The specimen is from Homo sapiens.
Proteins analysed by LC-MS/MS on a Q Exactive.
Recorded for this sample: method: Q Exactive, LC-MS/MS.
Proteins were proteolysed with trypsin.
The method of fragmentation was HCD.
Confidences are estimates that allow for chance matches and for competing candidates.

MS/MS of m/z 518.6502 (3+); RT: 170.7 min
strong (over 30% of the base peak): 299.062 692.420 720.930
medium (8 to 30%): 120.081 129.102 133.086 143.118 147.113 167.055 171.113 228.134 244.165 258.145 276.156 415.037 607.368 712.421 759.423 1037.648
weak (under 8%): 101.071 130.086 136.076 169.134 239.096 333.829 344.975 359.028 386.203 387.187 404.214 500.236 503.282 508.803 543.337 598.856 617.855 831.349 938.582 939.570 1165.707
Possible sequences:
1. LGGLQVLRTLVQEK (almost certain)
Formula: C69H124N20O20
Precursor error: -0.8 ppm
Intensity explained: 59%
Cleavages seen: 10 of 13
Protein's organism: Homo sapiens
Precursor neutral mass: 1552.929 Da
Order taken from the database: V6-T9
Peak labels: 147.11 [y1] | 276.16 [y2] | 404.21 [y3] | 503.28 [y4] | 543.34 [y9++] | 607.37 [y10++] | 692.42 [y12++] | 720.93 [y13++] | 171.11 [b2] | 228.13 [b3] | 938.58 [b9] | 129.10 [y1-H2O] | 130.09 [y1-NH3] | 258.15 [y2-H2O] | 386.20 [y3-H2O] | 387.19 [y3-NH3] | 598.86 [y10-NH3++] | 712.42 [y13-NH3++] | 143.12 [a2] | 101.07 [imm Q]